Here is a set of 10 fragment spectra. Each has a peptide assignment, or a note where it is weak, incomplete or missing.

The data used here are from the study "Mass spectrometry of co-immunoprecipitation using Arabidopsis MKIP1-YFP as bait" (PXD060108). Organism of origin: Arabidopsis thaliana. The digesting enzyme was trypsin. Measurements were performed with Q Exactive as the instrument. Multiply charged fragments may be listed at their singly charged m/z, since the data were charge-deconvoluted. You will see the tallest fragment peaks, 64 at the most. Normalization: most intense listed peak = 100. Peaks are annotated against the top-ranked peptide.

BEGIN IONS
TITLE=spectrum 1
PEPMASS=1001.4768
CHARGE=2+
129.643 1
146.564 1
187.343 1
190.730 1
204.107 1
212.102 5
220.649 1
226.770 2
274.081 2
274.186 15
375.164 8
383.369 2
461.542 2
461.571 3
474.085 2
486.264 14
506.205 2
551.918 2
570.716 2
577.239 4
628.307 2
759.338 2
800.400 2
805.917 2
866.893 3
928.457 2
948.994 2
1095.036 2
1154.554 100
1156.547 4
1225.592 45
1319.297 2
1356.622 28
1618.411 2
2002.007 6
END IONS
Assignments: 1154.554 y(9), 1225.592 y(10), 1356.622 y(11), 274.186 y(2), 486.264 y(4), 375.164 internal PNY, 212.102 internal PN, 577.239 internal PNYMA, 928.457 y(7), 759.338 b(7)-H2O, 628.307 b(6)-H2O, 800.400 y(6), 506.205 internal PNYM
Leading candidate: LGTPNYMAPEQWQPDVR
How sure: 0.90
Chemical formula: C89H132N24O27S | Precursor mass error: -1.2 ppm | Backbone bonds with an ion: 7 of 16 | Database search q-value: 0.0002 | Observed mass: 2000.939 Da | Stretches of unproven order: L1-Y6, P9-E10, W12-Q13, P14-D15, V16-R17

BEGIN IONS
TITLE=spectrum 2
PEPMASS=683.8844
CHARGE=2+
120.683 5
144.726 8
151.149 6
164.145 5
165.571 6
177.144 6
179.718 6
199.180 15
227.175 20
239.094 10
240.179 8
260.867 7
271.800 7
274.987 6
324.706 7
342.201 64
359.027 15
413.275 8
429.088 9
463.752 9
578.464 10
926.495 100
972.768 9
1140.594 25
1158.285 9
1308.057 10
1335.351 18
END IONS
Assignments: 926.495 y(8), 342.201 b(3), 1140.594 y(10), 227.175 b(2), 199.180 a(2), 463.752 y(8)++
Leading candidate: LLDVPLSTAFYK
How sure: 0.90
Chemical formula: C66H103N13O18 | Precursor mass error: -0.1 ppm | Backbone bonds with an ion: 3 of 11 | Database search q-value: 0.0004 | Observed mass: 1365.754 Da | Stretches of unproven order: P5-K12

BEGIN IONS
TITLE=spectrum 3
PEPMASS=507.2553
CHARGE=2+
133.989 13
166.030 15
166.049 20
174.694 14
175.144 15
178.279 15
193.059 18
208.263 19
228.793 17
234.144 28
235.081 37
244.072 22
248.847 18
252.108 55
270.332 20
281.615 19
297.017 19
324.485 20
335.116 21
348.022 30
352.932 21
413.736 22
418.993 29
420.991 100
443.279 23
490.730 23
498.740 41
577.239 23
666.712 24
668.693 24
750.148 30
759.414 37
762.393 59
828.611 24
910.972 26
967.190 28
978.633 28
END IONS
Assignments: 762.393 y(8), 252.108 b(2), 498.740 parent-NH3++, 235.081 b(2)-NH3, 234.144 y(2)
Leading candidate: NHAAADTVSK
How sure: 0.60
Runners-up: something unlisted 0.40
Observed mass: 1012.496 Da

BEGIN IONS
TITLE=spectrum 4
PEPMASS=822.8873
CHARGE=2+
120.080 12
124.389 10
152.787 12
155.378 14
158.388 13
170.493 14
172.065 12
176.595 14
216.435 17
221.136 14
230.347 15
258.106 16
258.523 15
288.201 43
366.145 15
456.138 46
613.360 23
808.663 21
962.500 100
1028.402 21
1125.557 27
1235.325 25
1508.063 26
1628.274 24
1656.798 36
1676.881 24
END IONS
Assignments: 962.500 y(7), 288.201 y(2), 1125.557 y(8), 613.360 y(5), 258.106 b(2), 120.080 Imm-F
Leading candidate: QEFDYWYPLDLR
How sure: 0.90
Chemical formula: C79H105N17O22 | Precursor mass error: -1.2 ppm | Backbone bonds with an ion: 5 of 11 | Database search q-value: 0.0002 | Observed mass: 1643.760 Da | Stretches of unproven order: Q1-E2, F3-D4, W6-Y7, P8-D10, L11-R12

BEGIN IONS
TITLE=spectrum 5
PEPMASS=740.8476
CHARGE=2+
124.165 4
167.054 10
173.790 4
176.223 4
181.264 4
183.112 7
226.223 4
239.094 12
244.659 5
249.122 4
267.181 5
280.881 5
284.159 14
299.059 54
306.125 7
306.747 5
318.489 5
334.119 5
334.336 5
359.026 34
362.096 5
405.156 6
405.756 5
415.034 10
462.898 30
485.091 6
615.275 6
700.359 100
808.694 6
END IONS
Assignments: 700.359 y(7), 306.125 a(2), 405.156 b(3), 334.119 b(2)
Leading candidate: M(ox)WANYVPPASNSK
How sure: 0.90
Chemical formula: C66H97N17O20S | Precursor mass error: -0.7 ppm | Backbone bonds with an ion: 3 of 12 | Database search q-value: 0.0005 | Observed mass: 1479.681 Da | Stretches of unproven order: M1-W2, N4-V6, P7-K13

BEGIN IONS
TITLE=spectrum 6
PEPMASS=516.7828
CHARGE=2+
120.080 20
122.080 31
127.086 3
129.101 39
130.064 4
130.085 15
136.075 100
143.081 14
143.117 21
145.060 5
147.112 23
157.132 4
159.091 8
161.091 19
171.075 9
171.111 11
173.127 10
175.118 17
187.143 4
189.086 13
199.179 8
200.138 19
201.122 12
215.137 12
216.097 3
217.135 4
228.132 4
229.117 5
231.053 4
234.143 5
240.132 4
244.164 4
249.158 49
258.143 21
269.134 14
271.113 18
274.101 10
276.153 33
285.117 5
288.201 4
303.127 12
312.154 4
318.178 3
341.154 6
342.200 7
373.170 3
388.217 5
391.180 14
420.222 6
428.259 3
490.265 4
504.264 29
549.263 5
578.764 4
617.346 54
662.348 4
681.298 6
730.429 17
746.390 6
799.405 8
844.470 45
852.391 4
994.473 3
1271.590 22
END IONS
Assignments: 617.346 y(5), 844.470 y(7), 129.101 y(1)-H2O, 276.153 y(2), 504.264 y(4), 147.112 y(1), 258.143 y(2)-H2O, 161.091 a(2), 730.429 y(6), 130.085 y(1)-NH3, 391.180 y(3), 189.086 b(2), 303.127 b(3), 171.075 b(2)-H2O, 342.200 internal LLD, 285.117 b(3)-H2O, 373.170 y(3)-H2O
Leading candidate: STNILLDEK
How sure: 0.99
Chemical formula: C44H77N11O17 | Precursor mass error: +1.1 ppm | Backbone bonds with an ion: 7 of 8 | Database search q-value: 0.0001 | Observed mass: 1031.551 Da | Stretches of unproven order: S1-T2

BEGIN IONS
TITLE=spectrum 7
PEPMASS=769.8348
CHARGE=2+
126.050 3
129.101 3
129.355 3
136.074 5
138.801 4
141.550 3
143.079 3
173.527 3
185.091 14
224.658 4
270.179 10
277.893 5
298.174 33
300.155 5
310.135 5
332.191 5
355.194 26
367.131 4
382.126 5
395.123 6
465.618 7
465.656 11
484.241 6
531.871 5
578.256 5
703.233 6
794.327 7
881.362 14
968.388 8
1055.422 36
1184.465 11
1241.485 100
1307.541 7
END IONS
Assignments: 1241.485 y(12), 1055.422 y(10), 298.174 b(3), 355.194 b(4), 185.091 b(2), 881.362 y(8), 1184.465 y(11), 270.179 a(3), 968.388 y(9), 794.327 y(7), 484.241 b(5), 332.191 y(3), 578.256 y(5), 300.155 internal LGE, 129.101 y(1)-H2O
Leading candidate: (ac)-AALGESSSSEMDNAK
How sure: 0.99
Chemical formula: C60H99N17O28S | Precursor mass error: -1.0 ppm | Backbone bonds with an ion: 9 of 14 | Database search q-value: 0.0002 | Observed mass: 1537.655 Da | Stretches of unproven order: A1-A2, S9-E10, M11-D12, N13-K15

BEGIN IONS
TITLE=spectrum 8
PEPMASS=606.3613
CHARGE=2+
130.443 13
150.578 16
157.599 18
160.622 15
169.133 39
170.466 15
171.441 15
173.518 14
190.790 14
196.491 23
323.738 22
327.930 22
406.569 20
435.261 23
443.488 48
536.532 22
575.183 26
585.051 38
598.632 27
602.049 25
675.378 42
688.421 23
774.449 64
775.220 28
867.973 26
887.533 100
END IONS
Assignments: 887.533 y(8), 774.449 y(7), 675.378 y(6)
Leading candidate: AGPVLVAVNPFK
How sure: 0.90
Chemical formula: C58H94N14O14 | Precursor mass error: +0.5 ppm | Backbone bonds with an ion: 3 of 11 | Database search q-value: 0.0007 | Observed mass: 1210.708 Da | Stretches of unproven order: A1-V4, A7-K12

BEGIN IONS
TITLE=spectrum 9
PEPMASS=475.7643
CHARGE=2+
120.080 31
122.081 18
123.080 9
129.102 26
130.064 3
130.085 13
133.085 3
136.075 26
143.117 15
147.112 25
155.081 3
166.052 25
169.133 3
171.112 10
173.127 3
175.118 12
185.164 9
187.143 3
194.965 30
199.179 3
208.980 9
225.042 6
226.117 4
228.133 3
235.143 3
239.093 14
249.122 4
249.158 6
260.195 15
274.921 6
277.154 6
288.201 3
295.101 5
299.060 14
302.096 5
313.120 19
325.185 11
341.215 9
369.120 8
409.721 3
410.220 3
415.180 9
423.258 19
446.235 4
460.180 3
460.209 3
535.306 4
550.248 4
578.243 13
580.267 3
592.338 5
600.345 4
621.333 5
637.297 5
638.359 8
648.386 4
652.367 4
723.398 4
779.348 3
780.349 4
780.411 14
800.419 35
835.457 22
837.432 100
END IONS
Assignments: 837.432 y(7), 136.075 Imm-Y, 129.102 y(1)-H2O, 147.112 y(1), 423.258 y(3), 260.195 y(2), 143.117 a(2), 780.411 y(6), 130.085 y(1)-NH3, 171.112 b(2), 415.180 b(4), 302.096 internal GED
Leading candidate: IGEDIYIK
How sure: 0.98
Chemical formula: C44H71N9O14 | Precursor mass error: +2.1 ppm | Backbone bonds with an ion: 6 of 7 | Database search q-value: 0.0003 | Observed mass: 949.514 Da | Stretches of unproven order: E3-D4

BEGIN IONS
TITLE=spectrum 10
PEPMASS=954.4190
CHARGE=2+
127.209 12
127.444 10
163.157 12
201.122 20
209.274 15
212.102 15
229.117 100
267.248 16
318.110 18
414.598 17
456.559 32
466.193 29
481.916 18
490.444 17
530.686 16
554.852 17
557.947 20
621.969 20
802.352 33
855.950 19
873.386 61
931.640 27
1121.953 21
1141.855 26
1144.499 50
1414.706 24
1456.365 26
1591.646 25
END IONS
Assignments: 229.117 b(2), 873.386 y(7), 1144.499 y(10), 802.352 y(6), 201.122 a(2), 318.110 internal DAM
Leading candidate: VEFADAMDGVADAMFYR
How sure: 0.90
Chemical formula: C84H122N20O27S2 | Precursor mass error: +0.2 ppm | Backbone bonds with an ion: 4 of 16 | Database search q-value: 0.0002 | Observed mass: 1906.823 Da | Stretches of unproven order: V1-E2, F3-M7, D8-V10, D12-R17